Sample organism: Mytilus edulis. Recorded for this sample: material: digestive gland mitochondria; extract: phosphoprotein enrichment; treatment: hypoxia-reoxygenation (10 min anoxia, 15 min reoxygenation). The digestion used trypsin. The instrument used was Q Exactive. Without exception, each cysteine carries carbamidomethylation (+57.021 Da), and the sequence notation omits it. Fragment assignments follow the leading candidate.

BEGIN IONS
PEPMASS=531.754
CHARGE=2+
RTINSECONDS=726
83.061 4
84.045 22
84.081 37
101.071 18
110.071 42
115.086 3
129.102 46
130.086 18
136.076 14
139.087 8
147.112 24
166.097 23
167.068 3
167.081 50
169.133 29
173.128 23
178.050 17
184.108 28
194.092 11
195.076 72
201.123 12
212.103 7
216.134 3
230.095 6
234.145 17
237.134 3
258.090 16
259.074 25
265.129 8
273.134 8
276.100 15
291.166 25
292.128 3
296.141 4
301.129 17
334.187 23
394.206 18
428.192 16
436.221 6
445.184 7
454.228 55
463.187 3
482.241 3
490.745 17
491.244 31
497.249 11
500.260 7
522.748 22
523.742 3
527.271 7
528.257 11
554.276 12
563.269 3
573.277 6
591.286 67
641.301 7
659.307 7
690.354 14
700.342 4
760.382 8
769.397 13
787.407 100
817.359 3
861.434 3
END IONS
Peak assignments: [(147.11, "y1+"), (234.15, "y2+"), (291.17, "y3+"), (454.23, "y4+"), (591.29, "y5+"), (690.35, "y6+"), (787.41, "y7+"), (394.21, "y7++"), (276.10, "b2+"), (129.10, "y1-H2O+"), (130.09, "y1-NH3+"), (216.13, "y2-H2O+"), (436.22, "y4-H2O+"), (573.28, "y5-H2O+"), (769.40, "y7-H2O+"), (212.10, "b2-CH4SO+"), (258.09, "b2-H2O+"), (259.07, "b2-NH3+"), (296.14, "b5-H2O++"), (101.07, "a1+"), (522.75, "precursor-H2O++"), (237.13, "int(VH)"), (273.13, "int(HY-CO)"), (301.13, "int(HY)"), (334.19, "int(PVH)"), (445.18, "int(HYGS)"), (497.25, "int(PVHY)"), (641.30, "int(PVHYGS)"), (84.05, "imm. Q-NH3"), (84.08, "imm. K-NH3"), (110.07, "imm. H"), (136.08, "imm. Y")]
ID: QM(+15.99)PVHYGSK
Confidence in the match: almost certain, 99%
Mods: oxidation on M2; Molecular formula: C46H71N13O14S; Bond coverage: 7 of 8; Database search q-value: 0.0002; Precursor neutral mass: 1061.493 Da; Stretches of unproven order: Q1-M2